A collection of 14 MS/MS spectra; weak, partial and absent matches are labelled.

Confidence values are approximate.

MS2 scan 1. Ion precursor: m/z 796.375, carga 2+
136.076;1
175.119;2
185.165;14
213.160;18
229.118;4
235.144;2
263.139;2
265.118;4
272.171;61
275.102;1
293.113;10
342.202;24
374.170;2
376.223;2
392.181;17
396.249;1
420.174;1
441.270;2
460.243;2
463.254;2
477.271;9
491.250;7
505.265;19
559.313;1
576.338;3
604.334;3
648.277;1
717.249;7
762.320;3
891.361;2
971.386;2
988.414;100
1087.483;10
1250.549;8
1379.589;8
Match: not identified

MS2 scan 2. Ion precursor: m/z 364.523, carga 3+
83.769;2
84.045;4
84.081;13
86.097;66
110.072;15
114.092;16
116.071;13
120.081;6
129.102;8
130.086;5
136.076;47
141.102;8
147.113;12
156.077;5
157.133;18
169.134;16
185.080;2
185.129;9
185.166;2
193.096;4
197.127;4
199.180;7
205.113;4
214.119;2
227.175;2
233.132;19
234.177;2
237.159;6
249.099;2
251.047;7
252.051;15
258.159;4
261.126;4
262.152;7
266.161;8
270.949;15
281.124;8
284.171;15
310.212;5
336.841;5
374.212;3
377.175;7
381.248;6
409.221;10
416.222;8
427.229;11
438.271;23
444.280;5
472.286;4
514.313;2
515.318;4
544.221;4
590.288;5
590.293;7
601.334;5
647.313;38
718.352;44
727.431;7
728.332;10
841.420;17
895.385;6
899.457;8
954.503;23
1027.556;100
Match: M[Oxidation]ILAGYE[Methyl]HK, high, 90%
Chemical formula: C49H78N12O14S | Explained intensity: 55% | Cleavages seen: 7 of 8
Peaks accounted for:
84.08 immonium K-NH3
86.10 immonium L/I
110.07 immonium H
129.10 y(1)-H2O
130.09 y(1)-NH3
136.08 immonium Y
147.11 y(1)
157.13 int. LA-CO
185.13 int. LA
197.13 b(2)-CH4SO
199.18 int. IL-CO
205.11 y(3)-H2O(2+)
214.12 y(3)(2+)
227.18 int. IL
233.13 a(2)
261.13 b(2)
266.16 y(2)-H2O
281.12 int. E[Methyl]H
284.17 y(2)
310.21 b(3)-CH4SO
374.21 b(3)
381.25 b(4)-CH4SO
409.22 y(3)-H2O
416.22 y(7)(2+)
427.23 y(3)
438.27 b(5)-CH4SO
590.29 y(4)
601.33 b(6)-CH4SO
647.31 y(5)
718.35 y(6)

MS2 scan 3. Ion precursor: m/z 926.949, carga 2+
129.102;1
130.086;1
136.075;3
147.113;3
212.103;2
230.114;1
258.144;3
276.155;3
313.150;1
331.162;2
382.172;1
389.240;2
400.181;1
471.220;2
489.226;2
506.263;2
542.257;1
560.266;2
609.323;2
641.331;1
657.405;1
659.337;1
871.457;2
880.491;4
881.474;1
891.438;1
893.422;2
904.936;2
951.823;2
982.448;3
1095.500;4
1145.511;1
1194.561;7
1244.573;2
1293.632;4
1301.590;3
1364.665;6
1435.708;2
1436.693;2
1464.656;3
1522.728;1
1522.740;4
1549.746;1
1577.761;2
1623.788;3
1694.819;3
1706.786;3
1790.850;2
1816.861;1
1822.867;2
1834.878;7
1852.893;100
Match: ASATSAAVVSDYVGYLEK + a sodium ion in place of a proton (+21.982 Da) (site open), high, 90%
Peaks accounted for:
129.10 y(1)-H2O
130.09 y(1)-NH3
136.08 immonium Y
147.11 y(1)
212.10 b(3)-H2O
230.11 b(3)
258.14 y(2)-H2O
276.16 y(2)
313.15 b(4)-H2O
331.16 b(4)
389.24 y(3)
400.18 b(5)-H2O
471.22 b(6)-H2O
489.23 b(6)
542.26 b(7)-H2O
560.27 b(7)
609.32 y(5)
641.33 b(8)-H2O
659.34 b(8)
871.46 y(7)
891.44 y(17)(2+)
982.45 b(11)
1095.50 y(9)
1145.51 b(12)
1194.56 y(10)
1244.57 b(13)
1293.63 y(11)
1301.59 b(14)
1364.67 y(12)
1435.71 y(13)
1464.66 b(15)
1522.74 y(14)
1549.75 a(16)
1577.76 b(16)
1623.79 y(15)
1694.82 y(16)
1706.79 b(17)
1852.89 prec

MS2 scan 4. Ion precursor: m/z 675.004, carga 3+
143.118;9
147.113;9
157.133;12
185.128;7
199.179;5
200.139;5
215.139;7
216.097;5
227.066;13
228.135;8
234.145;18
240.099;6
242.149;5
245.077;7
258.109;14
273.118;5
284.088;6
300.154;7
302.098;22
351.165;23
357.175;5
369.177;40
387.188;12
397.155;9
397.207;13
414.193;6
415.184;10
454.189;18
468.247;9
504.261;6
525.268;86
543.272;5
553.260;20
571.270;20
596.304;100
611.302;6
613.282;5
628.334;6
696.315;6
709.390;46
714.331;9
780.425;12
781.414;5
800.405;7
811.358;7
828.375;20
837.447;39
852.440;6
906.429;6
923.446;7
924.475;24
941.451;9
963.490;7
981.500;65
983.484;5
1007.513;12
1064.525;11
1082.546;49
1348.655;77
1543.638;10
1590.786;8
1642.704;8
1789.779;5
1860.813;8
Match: EDGIGVE[Methyl]NLTGSGAIAGAYSK, high, 90%
Chemical formula: C86H139N23O33 | Explained intensity: 73% | Cleavages seen: 18 of 20
Peaks accounted for:
147.11 y(1)
157.13 int. AI-CO
185.13 int. AI
200.14 int. NL-CO
215.14 int. LT
216.10 int. SGA
227.07 b(2)-H2O
228.14 int. NL
234.15 y(2)
240.10 int. E[Methyl]N-H2O
242.15 int. GAI
245.08 b(2)
258.11 int. E[Methyl]N
273.12 int. GSGA
284.09 b(3)-H2O
300.15 int. GVE[Methyl]
302.10 b(3)
357.18 int. VE[Methyl]N
387.19 a(4)
397.21 y(3)
415.18 b(4)
454.19 b(5)-H2O
468.25 y(4)
525.27 y(5)
553.26 b(6)-H2O
571.27 b(6)
596.30 y(6)
696.32 b(7)-H2O
709.39 y(7)
714.33 b(7)
780.43 y(8)
811.36 b(8)-NH3
828.38 b(8)
837.45 y(9)
923.45 b(9)-H2O
924.48 y(10)
941.45 b(9)
963.49 y(11)-H2O
981.50 y(11)
1064.53 y(12)-H2O
1082.55 y(12)

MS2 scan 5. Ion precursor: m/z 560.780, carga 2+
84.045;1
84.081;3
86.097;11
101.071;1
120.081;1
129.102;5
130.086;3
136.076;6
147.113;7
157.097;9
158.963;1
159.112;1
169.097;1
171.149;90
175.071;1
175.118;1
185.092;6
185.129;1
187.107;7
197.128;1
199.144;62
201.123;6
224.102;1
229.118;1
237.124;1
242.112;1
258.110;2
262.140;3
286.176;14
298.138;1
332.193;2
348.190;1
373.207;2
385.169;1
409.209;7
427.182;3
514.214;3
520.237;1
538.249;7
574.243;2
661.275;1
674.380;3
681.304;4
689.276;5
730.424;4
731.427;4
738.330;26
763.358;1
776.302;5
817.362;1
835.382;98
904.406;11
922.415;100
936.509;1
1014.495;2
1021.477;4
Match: VVSPGE[Methyl]EFDK, high, 90%
Chemical formula: C50H77N11O18 | Explained intensity: 88% | Cleavages seen: 9 of 9
Peaks accounted for:
84.05 immonium E-H2O
84.08 immonium K-NH3
120.08 immonium F
129.10 y(1)-H2O
130.09 y(1)-NH3
147.11 y(1)
157.10 int. SP-CO
159.11 int. VS-CO
169.10 int. VS-H2O
171.15 a(2)
185.09 int. SP
187.11 int. VS
199.14 b(2)
224.10 int. SPG-H2O
242.11 int. SPG
262.14 y(2)
286.18 b(3)
298.14 int. PGE[Methyl]
385.17 int. SPGE[Methyl]
409.21 y(3)
427.18 int. PGE[Methyl]E
520.24 y(4)-H2O
538.25 y(4)
681.30 y(5)
689.28 int. PGE[Methyl]EFD
738.33 y(6)
835.38 y(7)
904.41 y(8)-H2O
922.42 y(8)
1021.48 y(9)

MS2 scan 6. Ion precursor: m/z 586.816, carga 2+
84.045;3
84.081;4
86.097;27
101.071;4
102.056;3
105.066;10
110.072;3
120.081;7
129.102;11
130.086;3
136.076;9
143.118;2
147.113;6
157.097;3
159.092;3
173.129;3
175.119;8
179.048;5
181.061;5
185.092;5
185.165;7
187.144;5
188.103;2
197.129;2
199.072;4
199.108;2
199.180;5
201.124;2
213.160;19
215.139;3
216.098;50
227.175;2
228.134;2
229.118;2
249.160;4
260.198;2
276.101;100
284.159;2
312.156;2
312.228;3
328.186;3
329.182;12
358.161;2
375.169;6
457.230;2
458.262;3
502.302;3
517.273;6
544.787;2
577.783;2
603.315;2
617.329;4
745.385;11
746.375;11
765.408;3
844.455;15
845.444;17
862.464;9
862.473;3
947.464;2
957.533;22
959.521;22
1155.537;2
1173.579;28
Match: SQIVQDE[Methyl]LAR, high, 85%; alternatively anything else, very low, 15%
Chemical formula: C49H85N15O18 | Explained intensity: 32% | Cleavages seen: 6 of 9
Peaks accounted for:
84.05 immonium Q-NH3
86.10 immonium L/I
101.07 immonium Q
175.12 y(1)
188.10 a(2)
199.07 b(2)-NH3
216.10 b(2)
312.16 b(3)-NH3
328.19 int. E[Methyl]LA
329.18 b(3)
502.30 y(4)
617.33 y(5)
745.39 y(6)
844.46 y(7)
957.53 y(8)

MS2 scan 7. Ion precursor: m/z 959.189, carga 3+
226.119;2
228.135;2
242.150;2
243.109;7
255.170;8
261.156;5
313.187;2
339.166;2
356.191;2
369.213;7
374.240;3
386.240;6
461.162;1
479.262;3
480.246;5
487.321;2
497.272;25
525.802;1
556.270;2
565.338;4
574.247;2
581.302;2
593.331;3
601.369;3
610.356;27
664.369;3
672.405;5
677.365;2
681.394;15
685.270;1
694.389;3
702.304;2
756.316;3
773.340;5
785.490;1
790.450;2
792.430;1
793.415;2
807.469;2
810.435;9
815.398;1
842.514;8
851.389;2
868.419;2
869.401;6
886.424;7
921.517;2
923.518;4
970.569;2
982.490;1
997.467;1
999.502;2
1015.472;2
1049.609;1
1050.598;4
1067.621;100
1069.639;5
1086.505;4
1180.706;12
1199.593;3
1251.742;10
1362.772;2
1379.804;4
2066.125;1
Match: [Formyl]-LLNQLAEIGNSSDLQALPQGLANLLNK, high, 85%; alternatively anything else, very low, 15%
Chemical formula: C125H211N35O42 | Explained intensity: 80% | Cleavages seen: 19 of 26
Peaks accounted for:
226.12 int. PQ
228.14 int. LN
242.15 int. QL
243.11 int. NQ
255.17 b(2)
261.16 y(2)
313.19 int. QLA
356.19 int. LNQ
369.21 b(3)
374.24 y(3)
479.26 b(4)-H2O
480.25 b(4)-NH3
487.32 y(4)
497.27 b(4)
525.80 y(10)-NH3(2+)
581.30 int. PQGLAN
593.33 b(5)-NH3
601.37 y(5)
610.36 b(5)
664.37 b(6)-NH3
672.41 y(6)
681.39 b(6)
785.49 y(7)
792.43 b(7)-H2O
793.42 b(7)-NH3
810.44 b(7)
842.51 y(8)
923.52 b(8)
970.57 y(9)
1050.60 y(10)-NH3
1067.62 y(10)
1180.71 y(11)
1251.74 y(12)
1362.77 y(13)-NH3
1379.80 y(13)
2066.13 y(20)

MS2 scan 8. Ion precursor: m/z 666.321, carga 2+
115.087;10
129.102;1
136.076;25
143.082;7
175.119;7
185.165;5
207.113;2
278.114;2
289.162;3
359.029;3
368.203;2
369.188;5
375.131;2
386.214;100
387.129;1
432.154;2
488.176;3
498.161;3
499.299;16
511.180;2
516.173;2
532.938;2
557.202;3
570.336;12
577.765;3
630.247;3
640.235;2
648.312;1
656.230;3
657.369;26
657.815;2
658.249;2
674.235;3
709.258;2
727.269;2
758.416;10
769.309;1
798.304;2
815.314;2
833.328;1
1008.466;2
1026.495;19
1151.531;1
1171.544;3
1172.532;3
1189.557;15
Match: AAYD[Dehydrated]NGTSAIPNR, high, 85%; alternatively anything else, very low, 15%
Chemical formula: C56H86N18O20 | Explained intensity: 83% | Cleavages seen: 9 of 12
Peaks accounted for:
115.09 a(2)
136.08 immonium Y
143.08 b(2)
175.12 y(1)
289.16 y(2)
368.20 y(3)-H2O
369.19 y(3)-NH3
375.13 int. YD[Dehydrated]N
386.21 y(3)
432.15 int. YD[Dehydrated]NG
499.30 y(4)
557.20 b(6)-NH3
570.34 y(5)
657.37 y(6)
658.25 b(7)-NH3
758.42 y(7)
1026.50 y(10)
1171.54 y(11)-H2O
1172.53 y(11)-NH3
1189.56 y(11)

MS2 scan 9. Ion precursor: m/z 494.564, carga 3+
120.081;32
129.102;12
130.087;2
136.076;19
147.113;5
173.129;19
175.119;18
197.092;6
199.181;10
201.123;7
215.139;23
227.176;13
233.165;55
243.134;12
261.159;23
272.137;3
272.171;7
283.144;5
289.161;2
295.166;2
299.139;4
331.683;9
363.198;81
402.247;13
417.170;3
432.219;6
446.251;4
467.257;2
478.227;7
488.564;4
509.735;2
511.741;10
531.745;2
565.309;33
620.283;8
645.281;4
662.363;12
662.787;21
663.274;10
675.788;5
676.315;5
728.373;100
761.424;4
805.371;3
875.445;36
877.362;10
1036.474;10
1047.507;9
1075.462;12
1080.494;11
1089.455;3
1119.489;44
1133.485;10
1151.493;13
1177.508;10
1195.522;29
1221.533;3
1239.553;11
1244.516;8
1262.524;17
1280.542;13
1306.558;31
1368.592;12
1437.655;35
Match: IEDVTPIPTDSTR plus a calcium ion in place of two protons (+37.947 Da), site not determined, high, 90%
Peaks accounted for:
175.12 y(1)
215.14 a(2)
243.13 b(2)
363.20 y(3)
478.23 y(4)
488.56 prec-H2O(3+)
620.28 y(11)(2+)
675.79 y(12)-H2O(2+)
676.32 y(6)
1119.49 b(10)
1221.53 y(11)-H2O
1239.55 y(11)
1368.59 y(12)

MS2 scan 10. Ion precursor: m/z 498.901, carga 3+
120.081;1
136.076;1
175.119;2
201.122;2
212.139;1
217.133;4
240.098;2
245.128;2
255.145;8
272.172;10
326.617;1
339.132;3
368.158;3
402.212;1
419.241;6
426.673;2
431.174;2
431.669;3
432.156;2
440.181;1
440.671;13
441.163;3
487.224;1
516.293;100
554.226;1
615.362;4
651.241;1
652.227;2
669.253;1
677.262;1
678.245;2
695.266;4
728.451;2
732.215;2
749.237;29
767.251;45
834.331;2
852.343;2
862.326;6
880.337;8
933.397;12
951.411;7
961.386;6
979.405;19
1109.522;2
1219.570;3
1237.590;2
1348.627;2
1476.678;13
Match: unassigned

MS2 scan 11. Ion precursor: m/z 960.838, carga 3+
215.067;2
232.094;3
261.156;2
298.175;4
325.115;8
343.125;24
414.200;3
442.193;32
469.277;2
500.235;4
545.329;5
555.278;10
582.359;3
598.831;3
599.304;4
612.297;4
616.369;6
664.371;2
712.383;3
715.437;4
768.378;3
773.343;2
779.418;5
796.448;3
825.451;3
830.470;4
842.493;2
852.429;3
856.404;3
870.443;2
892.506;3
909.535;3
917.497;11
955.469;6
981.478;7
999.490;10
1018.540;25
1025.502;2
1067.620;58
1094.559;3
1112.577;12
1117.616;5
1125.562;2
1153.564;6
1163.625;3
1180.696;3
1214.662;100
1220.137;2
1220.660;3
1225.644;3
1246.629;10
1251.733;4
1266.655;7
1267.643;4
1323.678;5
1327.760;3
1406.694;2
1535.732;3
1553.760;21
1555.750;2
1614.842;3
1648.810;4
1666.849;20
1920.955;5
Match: [Formyl]-EGQVIGYLHQLGTELPVTSDVAGEVLK, high, 90%
Chemical formula: C128H206N32O43 | Explained intensity: 68% | Cleavages seen: 18 of 26
Peaks accounted for:
215.07 b(2)
298.18 int. PVT
325.12 b(3)-H2O
343.13 b(3)
414.20 a(4)
442.19 b(4)
500.24 int. PVTSD
545.33 y(5)
555.28 b(5)
598.83 y(12)-H2O(2+)
599.30 int. PVTSDV
612.30 b(6)
616.37 y(6)
664.37 y(13)(2+)
715.44 y(7)
768.38 b(14)-H2O(2+)
779.42 y(15)(2+)
830.47 y(8)
870.44 b(8)-H2O
917.50 y(9)
1018.54 y(10)
1025.50 b(9)
1117.62 y(11)
1125.56 a(10)
1153.56 b(10)
1163.63 y(22)(2+)
1214.66 y(12)
1220.14 y(23)(2+)
1266.66 b(11)
1323.68 b(12)
1327.76 y(13)
1406.69 b(13)-H2O
1535.73 b(14)-H2O
1553.76 b(14)
1614.84 y(16)
1648.81 b(15)-H2O
1666.85 b(15)

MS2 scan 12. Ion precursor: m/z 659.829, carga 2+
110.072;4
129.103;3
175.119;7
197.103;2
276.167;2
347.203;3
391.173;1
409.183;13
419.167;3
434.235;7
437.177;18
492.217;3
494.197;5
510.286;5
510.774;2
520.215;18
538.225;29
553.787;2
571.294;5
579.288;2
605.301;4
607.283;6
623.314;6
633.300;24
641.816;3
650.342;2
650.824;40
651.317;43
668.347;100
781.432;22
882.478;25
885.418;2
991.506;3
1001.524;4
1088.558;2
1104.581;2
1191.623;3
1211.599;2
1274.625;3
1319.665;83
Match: E[Dehydrated]TSHTLPHSATR, low, 55%; alternatively ET[Dehydrated]SHTLPHSATR, very low, 25%; alternatively ETS[Dehydrated]HTLPHSATR, very low, 5%
The doubt is over which residue is modified.
Organism: Arabidopsis thaliana
Peaks accounted for, assuming the first:
110.07 immonium H
175.12 y(1)
276.17 y(2)
347.20 y(3)
409.18 a(4)
419.17 b(4)-H2O
434.24 y(4)
437.18 b(4)
520.22 b(5)-H2O
538.23 b(5)
553.79 y(10)(2+)
571.29 y(5)
633.30 b(6)-H2O
650.34 y(6)-H2O
650.82 prec-H2O(2+)
668.35 y(6)
781.43 y(7)
882.48 y(8)
885.42 b(8)
1001.52 y(9)-H2O
1088.56 y(10)-H2O

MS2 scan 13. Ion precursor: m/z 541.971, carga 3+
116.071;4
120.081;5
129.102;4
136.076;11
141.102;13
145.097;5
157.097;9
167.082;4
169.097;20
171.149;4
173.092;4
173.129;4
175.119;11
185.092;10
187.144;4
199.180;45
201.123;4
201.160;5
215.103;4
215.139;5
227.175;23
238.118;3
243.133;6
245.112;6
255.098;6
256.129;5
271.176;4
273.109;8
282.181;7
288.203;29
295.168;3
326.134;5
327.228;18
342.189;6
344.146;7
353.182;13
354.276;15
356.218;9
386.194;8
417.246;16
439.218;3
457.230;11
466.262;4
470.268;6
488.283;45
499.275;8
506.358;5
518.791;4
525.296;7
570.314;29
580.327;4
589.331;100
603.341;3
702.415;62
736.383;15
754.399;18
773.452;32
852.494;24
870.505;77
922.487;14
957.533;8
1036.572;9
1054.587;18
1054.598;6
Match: LLEE[Methyl]APSPALTAELR, high, 85%; alternatively anything else, very low, 15%
Chemical formula: C72H122N18O24 | Explained intensity: 87% | Cleavages seen: 13 of 14
Peaks accounted for:
141.10 int. AP-CO
145.10 int. TA-CO
157.10 int. PS-CO
167.08 int. PS-H2O
169.10 int. AP
173.09 int. TA
175.12 y(1)
185.09 int. PS
187.14 int. LT-CO
199.18 a(2)
215.10 int. E[Methyl]A
215.14 int. LT
227.18 b(2)
238.12 int. APS-H2O
243.13 int. LE
245.11 int. EE[Methyl]-CO
255.10 int. EE[Methyl]-H2O
256.13 int. APS
271.18 y(2)-NH3
273.11 int. EE[Methyl]
282.18 int. PAL
288.20 y(2)
295.17 y(5)(2+)
326.13 int. EE[Methyl]A-H2O
344.15 int. EE[Methyl]A
353.18 int. APSP
356.22 b(3)
386.19 int. LEE[Methyl]
417.25 y(3)
457.23 int. LEE[Methyl]A
470.27 y(4)-H2O
488.28 y(4)
499.28 b(4)
518.79 y(10)-H2O(2+)
570.31 b(5)
589.33 y(5)
702.42 y(6)
736.38 b(7)-H2O
754.40 b(7)
773.45 y(7)
852.49 y(8)-H2O
870.51 y(8)
922.49 b(9)
957.53 y(9)
1036.57 y(10)-H2O
1054.59 y(10)

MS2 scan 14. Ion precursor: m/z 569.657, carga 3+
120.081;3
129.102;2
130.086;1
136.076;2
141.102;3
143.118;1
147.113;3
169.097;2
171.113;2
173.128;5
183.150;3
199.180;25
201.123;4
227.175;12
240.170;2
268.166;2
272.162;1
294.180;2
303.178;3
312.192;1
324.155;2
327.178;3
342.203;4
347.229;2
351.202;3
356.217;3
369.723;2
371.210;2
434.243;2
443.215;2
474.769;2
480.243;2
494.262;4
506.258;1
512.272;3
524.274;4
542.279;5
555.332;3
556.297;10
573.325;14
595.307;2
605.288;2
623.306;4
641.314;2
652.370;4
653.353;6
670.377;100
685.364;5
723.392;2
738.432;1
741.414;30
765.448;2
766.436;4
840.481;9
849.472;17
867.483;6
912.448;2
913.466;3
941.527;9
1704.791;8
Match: IIEE[Methyl]GPITVAPPETVK, moderate, 65%; alternatively anything else, very low, 35%
Peaks accounted for:
129.10 y(1)-H2O
130.09 y(1)-NH3
141.10 int. AP-CO
143.12 int. VA-CO
147.11 y(1)
169.10 int. AP
171.11 int. VA
173.13 int. TV-CO
199.18 a(2)
201.12 int. TV
227.18 b(2)
268.17 int. GPI
272.16 int. TVA
294.18 int. PIT-H2O
312.19 int. PIT
324.16 int. PPE
327.18 y(6)-NH3(2+)
347.23 y(3)
356.22 b(3)
371.21 y(7)(2+)
443.22 int. IEE[Methyl]G
524.27 int. PPETV
556.30 b(5)
573.33 y(5)
652.37 y(6)-H2O
653.35 b(6)
670.38 y(6)
741.41 y(7)
766.44 b(7)
840.48 y(8)
849.47 b(8)-H2O
867.48 b(8)
941.53 y(9)

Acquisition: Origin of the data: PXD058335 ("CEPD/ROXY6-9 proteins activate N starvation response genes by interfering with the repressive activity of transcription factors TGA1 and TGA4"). Sample organism: Arabidopsis thaliana. Proteins were proteolysed with trypsin. Instrument: Q Exactive HF. These are deconvoluted peaks, so an ion of higher charge, the precursor included, can appear at its 1+ m/z.